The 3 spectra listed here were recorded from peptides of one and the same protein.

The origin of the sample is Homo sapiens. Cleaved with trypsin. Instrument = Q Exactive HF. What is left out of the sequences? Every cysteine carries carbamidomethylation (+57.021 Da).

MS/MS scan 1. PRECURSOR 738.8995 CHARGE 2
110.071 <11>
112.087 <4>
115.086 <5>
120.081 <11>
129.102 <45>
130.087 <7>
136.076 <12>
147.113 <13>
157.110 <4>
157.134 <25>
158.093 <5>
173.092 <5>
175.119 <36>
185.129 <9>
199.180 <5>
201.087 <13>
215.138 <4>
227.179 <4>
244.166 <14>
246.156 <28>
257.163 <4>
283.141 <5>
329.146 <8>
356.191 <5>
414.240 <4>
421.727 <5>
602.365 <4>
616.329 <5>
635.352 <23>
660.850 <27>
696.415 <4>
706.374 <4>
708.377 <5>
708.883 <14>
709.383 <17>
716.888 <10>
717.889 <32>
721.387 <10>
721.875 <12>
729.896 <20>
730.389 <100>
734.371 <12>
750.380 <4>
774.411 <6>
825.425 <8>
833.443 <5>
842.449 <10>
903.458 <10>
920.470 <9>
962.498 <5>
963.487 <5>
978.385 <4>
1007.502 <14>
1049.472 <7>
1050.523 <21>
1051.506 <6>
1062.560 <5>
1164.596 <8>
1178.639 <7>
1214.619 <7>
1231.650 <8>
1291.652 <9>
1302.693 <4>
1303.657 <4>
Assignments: 175.119 is y1 +R, 246.156 is y2 +A, 635.352 is y5 +LFE, 750.380 is y6 +D, 1051.506 is y9 +TAE, 1164.596 is y10 +L, 660.850 is y11^2 +R, 842.449 is b7, 421.727 is b7^2, 1231.650 is b10 +LFE, 616.329 is b10^2, 1302.693 is b11 +A, 157.110 is y1-H2O, 158.093 is y1-NH3, 1303.657 is y11-NH3, 825.425 is b7-NH3, 1214.619 is b10-NH3, 729.896 is prec-H2O^2, 730.389 is prec-NH3^2, 173.092 is internal-TA, 201.087 is internal-AE, 215.138 is internal-LT, 112.087 is Imm-R-NH3, 120.081 is Imm-F
Matches:
  RRLTAEDLFEAR (confidence 0.99)

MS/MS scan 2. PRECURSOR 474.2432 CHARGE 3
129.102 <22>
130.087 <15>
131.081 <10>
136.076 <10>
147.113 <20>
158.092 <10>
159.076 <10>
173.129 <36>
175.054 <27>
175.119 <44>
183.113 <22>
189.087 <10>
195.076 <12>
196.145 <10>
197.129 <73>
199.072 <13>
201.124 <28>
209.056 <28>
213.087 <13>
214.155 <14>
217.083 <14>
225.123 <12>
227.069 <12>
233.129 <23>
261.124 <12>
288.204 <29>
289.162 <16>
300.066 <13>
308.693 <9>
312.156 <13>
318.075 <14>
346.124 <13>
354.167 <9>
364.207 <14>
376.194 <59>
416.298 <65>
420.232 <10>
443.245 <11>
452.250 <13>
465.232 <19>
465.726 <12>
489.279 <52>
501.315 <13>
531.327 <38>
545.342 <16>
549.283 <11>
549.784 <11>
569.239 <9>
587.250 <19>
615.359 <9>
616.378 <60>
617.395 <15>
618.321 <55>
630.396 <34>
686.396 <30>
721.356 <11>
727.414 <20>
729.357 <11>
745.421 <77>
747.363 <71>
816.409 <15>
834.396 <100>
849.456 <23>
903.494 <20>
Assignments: 147.113 is y1 +K, 416.298 is y3 +RL, 545.342 is y4 +E, 616.378 is y5 +A, 308.693 is y5^2, 745.421 is y6 +E, 903.494 is y8 +SA, 452.250 is y8^2, 129.102 is y1-H2O, 130.087 is y1-NH3, 727.414 is y6-H2O, 364.207 is y6-H2O^2, 443.245 is y8-H2O^2, 225.123 is b2-NH3, 354.167 is b3-NH3, 587.250 is b5-H2O, 214.155 is a2
Matches:
  QLEM(+15.99)SAEAERLK (confidence 0.99)

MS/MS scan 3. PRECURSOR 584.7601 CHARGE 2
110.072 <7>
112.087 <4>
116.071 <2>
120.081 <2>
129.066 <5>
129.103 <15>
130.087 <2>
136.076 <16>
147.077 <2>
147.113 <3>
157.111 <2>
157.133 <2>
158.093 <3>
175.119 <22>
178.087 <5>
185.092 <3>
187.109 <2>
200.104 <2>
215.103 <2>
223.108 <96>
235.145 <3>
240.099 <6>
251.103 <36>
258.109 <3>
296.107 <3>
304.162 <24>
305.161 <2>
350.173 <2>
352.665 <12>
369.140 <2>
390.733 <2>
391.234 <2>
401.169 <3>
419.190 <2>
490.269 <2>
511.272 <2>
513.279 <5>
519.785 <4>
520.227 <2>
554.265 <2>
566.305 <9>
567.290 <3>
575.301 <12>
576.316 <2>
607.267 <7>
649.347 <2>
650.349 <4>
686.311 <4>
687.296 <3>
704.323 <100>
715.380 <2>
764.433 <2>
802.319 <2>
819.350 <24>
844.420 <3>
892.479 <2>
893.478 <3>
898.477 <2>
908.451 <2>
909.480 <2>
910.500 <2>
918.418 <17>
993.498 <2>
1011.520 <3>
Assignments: 175.119 is y1 +R, 304.162 is y2 +E, 419.190 is y3 +D, 607.267 is y5 +ST, 704.323 is y6 +P, 352.665 is y6^2, 819.350 is y7 +D, 918.418 is y8 +V, 251.103 is b2 +SY, 350.173 is b3 +V, 158.093 is y1-NH3, 686.311 is y6-H2O, 687.296 is y6-NH3, 802.319 is y7-NH3, 223.108 is a2, 185.092 is internal-PS, 187.109 is internal-VD-CO, 215.103 is internal-VD, 401.169 is internal-DPST, 112.087 is Imm-R-NH3, 136.076 is Imm-Y
Matches:
  SYVDPSTDER (confidence 0.99)

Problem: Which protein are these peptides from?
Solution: Plectin (PLEC, Q15149).